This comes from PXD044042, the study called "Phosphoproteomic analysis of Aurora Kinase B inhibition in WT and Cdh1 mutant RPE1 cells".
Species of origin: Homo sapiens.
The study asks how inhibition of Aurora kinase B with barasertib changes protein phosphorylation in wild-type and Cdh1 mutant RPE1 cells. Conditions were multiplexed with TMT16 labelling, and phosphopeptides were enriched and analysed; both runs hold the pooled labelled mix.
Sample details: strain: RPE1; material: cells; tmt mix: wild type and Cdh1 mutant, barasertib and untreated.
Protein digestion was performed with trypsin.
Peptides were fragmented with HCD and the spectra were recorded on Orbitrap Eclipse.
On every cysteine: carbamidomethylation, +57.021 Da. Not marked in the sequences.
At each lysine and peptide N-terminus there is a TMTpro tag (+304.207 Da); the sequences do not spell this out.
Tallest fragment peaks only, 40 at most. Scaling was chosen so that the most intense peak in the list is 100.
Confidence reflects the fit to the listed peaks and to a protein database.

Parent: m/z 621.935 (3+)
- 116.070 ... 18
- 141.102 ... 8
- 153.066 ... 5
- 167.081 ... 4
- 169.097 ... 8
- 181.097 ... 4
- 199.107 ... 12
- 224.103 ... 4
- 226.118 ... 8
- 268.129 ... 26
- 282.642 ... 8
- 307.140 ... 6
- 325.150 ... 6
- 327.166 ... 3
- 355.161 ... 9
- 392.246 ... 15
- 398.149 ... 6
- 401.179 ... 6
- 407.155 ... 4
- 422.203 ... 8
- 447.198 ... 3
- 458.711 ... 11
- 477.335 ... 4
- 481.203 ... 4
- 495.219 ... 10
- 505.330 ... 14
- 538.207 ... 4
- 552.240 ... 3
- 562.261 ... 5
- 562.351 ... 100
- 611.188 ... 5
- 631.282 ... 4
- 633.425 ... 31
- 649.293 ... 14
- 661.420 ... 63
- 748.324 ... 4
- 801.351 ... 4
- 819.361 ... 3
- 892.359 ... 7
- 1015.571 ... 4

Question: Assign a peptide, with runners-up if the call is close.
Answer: SLGVPAGEAS[Phospho]PGCT[Phospho]P
Reliability: almost certain, 99%

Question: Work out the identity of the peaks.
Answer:
  116.070 y1
  141.102 int PA-CO
  169.097 int PA
  199.107 y2-H3PO4
  226.118 int PAG
  355.161 int PAGE
  392.246 b1
  477.335 a2
  505.330 b2
  562.351 b3
  611.188 y5
  633.425 a4
  661.420 b4
  1015.571 b8

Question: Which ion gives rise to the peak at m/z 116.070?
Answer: For m/z 116.070, the assignment is y1: the last residue (P), charge 1+.

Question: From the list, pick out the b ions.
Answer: b1, b2, b3, b4 and b8.

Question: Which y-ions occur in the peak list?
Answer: y1 and y5.